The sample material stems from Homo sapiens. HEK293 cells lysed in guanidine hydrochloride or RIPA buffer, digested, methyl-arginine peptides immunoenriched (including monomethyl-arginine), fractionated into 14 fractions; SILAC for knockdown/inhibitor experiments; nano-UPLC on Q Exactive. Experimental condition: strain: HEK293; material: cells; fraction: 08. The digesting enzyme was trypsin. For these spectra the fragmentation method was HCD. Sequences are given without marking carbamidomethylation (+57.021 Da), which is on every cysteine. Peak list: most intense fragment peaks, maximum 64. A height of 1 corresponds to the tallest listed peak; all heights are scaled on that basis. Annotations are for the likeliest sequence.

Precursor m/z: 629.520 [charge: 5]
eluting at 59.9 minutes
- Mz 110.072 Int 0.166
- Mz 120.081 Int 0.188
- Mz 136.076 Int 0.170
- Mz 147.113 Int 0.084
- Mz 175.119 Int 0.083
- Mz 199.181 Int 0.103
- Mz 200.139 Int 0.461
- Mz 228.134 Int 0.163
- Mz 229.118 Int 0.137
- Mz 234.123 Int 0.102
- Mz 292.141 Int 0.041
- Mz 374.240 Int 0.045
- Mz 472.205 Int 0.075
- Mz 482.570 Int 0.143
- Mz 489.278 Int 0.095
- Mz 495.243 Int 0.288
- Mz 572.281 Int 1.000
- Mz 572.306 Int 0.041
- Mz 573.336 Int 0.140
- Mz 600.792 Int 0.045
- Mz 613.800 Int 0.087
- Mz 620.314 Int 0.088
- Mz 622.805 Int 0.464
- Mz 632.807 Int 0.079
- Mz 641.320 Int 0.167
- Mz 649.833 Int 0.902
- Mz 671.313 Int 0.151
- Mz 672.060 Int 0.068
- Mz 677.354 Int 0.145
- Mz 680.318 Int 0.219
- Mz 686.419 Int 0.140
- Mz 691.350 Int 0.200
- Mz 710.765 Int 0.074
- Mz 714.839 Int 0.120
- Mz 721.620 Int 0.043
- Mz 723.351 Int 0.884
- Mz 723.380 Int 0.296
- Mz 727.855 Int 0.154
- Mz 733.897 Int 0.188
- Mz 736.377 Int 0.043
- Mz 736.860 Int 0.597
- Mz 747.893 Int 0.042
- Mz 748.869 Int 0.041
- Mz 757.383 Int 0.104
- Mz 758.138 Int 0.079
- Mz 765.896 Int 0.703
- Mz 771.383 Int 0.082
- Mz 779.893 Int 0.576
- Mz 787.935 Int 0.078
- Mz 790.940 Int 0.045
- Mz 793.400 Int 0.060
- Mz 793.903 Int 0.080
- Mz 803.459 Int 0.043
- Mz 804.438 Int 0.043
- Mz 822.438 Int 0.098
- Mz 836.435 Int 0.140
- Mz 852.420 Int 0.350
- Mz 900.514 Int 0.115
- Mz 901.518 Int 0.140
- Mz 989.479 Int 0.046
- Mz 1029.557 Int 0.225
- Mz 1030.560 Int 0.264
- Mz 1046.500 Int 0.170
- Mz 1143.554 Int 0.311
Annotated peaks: 175.12 (y1 +R), 489.28 (y4 +SNL), 723.38 (y6 +SF), 852.42 (y7 +E), 989.48 (y8 +H), 495.24 (y8++), 1046.50 (y9 +G), 1143.55 (y10 +P), 572.28 (y10++), 622.81 (y11++ +T), 680.32 (y12++ +D), 736.86 (y13++ +I), 793.40 (y14++ +I), 649.83 (b11++), 723.35 (b12++ +M(+15.99)), 482.57 (b12+++), 779.89 (b13++ +L), 836.44 (b14++ +I), 613.80 (y11-H2O++), 671.31 (y12-H2O++), 727.86 (y13-H2O++), 641.32 (b11-NH3++), 714.84 (b12-NH3++), 771.38 (b13-NH3++), 234.12 (a2), 200.14 (internal NL-CO), 228.13 (internal NL), 229.12 (internal ID), 292.14 (internal PGH), 110.07 (Imm-H), 120.08 (Imm-F), 793.90 (y14++ isotope)
Hits:
#1 NFDRENVRIPGM(+15.99)LIIDTPGHESFSNLR: 0.99
Modified residues: oxidation on M12 | Elemental formula: C136H215N41O43S | Monoisotopic mass: 3142.5618 Da | Bond coverage: 13 of 26 | From protein: Eukaryotic translation initiation factor 5B (EIF5B, O60841) | Protein positions: 687-713 | Protein's organism: Homo sapiens | Observed mass: 3142.564 Da | Order not shown by the fragments: N1-G11, S22-F23, S24-L26